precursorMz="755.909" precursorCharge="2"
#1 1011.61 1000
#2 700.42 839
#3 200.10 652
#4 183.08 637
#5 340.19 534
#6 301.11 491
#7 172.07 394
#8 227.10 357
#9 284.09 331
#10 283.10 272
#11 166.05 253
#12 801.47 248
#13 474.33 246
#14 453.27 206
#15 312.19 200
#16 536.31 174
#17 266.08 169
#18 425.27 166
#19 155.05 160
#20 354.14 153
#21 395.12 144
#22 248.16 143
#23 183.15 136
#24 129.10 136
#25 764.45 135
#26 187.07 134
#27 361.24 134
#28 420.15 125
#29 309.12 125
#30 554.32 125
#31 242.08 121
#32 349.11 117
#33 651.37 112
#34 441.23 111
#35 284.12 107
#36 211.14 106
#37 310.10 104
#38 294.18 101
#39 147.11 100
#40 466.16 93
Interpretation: AQNGEPLTPELLTK
Probability: 0.99
Competing matches: none
Monoisotopic mass: 1509.8039 Da | Explained intensity: 78% | Cleavages seen: 8 of 13 | Source protein: Oligopeptidase F (pepF, A0A0B6AR47) | Species: Priestia megaterium | Observed mass: 1509.803 Da
Ion assignments: 129.10 y1-H2O, 147.11 y1, 172.07 NG internal, 183.08 b2-NH3, 183.15 PL-CO internal, 187.07 GE internal, 200.10 b2, 211.14 PL internal, 227.10 EP internal, 248.16 y2, 283.10 NGE-H2O internal, 284.12 GEP internal, 294.18 PLT-H2O internal, 301.11 NGE internal, 312.19 PLT internal, 340.19 EPL internal, 354.14 b4-NH3, 361.24 y3, 441.23 EPLT internal, 453.27 PELL internal, 474.33 y4, 554.32 PELLT internal, 651.37 PLTPEL internal, 700.42 y6, 801.47 y7, 1011.61 y9

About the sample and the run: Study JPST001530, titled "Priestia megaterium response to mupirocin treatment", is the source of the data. Origin (species): Priestia megaterium NBRC 15308 = ATCC 14581. Sample conditions: strain: NBRC 15308 (ATCC 14581). The proteins had been digested by trypsin. The instrument used was Q Exactive.